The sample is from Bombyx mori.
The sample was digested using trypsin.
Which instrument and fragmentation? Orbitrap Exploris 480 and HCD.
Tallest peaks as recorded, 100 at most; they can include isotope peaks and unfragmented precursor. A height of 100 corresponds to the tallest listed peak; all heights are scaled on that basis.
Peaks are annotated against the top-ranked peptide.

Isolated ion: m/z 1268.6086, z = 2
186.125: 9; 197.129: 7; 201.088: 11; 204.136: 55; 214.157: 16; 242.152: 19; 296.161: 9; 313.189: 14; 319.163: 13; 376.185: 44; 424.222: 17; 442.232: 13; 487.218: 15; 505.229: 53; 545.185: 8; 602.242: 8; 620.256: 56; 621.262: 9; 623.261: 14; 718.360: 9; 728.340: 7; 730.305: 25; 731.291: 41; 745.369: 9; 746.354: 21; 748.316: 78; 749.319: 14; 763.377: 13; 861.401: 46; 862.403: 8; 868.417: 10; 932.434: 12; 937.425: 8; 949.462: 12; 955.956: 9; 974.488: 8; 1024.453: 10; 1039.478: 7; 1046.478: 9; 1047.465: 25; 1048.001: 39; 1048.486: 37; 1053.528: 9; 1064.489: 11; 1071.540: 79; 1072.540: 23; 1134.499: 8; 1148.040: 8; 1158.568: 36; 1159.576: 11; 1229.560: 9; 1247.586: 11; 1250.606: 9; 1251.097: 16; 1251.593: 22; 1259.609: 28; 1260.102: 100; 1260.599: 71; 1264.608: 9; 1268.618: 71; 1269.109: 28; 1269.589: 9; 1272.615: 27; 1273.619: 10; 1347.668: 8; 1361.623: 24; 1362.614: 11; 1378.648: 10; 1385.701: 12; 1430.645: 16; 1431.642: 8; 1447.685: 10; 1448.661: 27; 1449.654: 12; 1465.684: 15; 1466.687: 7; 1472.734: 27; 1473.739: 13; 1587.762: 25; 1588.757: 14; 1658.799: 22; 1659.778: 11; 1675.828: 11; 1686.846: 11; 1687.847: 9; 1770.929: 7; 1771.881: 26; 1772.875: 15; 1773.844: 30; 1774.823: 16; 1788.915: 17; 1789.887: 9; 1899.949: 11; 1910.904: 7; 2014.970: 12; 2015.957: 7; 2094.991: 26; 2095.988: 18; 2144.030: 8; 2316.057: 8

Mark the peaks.
y2-H2O (186.125), internal-AE (201.088), y2 (204.136), a2 (214.157), b2 (242.152), b3-NH3 (296.161), b3 (313.189), y3 (319.163), y4 (376.185), b4-H2O (424.222), b4 (442.232), y5-H2O (487.218), y5 (505.229), y6-H2O (602.242), y6 (620.256), y6 M+1 (621.262), internal-PSHWD (623.261), y7-H2O (730.305), y7-NH3 (731.291), b7-H2O (745.369), b7-NH3 (746.354), y7 (748.316), y7 M+1 (749.319), b7 (763.377), y8 (861.401), y8 M+1 (862.403), b8-NH3 (932.434), b8 (949.462), y17++ (955.956), y9 (974.488), y19-NH3++ (1039.478), b9-H2O (1046.478), b9-NH3 (1047.465), y19++ (1048.001), y10-H2O (1053.528), b9 (1064.489), y10 (1071.540), y10 M+1 (1072.540), b10-NH3 (1134.499), y21++ (1148.040), y11 (1158.568), y11 M+1 (1159.576), b11-NH3 (1247.586), prec-H2O++ (1259.609), prec-NH3++ (1260.102), prec-NH3++ M+1 (1260.599), b11 (1264.608), prec++ (1268.618), prec++ M+1 (1269.109), y12 (1272.615), y12 M+1 (1273.619), b12-NH3 (1361.623), b12 (1378.648), y13 (1385.701), b13-NH3 (1448.661), b13-NH3 M+1 (1449.654), b13 (1465.684), b13 M+1 (1466.687), y14 (1472.734), y14 M+1 (1473.739), y15 (1587.762), y15 M+1 (1588.757), b15-NH3 (1658.799), b15 (1675.828), b16-NH3 (1771.881), b16-NH3 M+1 (1772.875), y16 (1773.844), b16 (1788.915), b17-NH3 (1899.949), y17 (1910.904), b18-NH3 (2014.970), b18-NH3 M+1 (2015.957), y19 (2094.991), y19 M+1 (2095.988), b21-NH3 (2316.057)

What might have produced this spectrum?
QLAEPSHWDSLNSPLIQDEGDGK (99%)

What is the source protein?
SHSP domain-containing protein (692534, A0A8R2M0T1), residues 93 to 115; number of other genes with the same peptide: 1.

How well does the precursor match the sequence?
theoretical_mz=1268.6012; error=+5.9 ppm.

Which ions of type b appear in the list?
b2, b3, b4, b7, b8, b9, b11, b12, b13, b15 and b16.

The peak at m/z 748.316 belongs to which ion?
The identity of the m/z 748.316 peak is y7: the last 7 residues (QDEGDGK), charge 1+.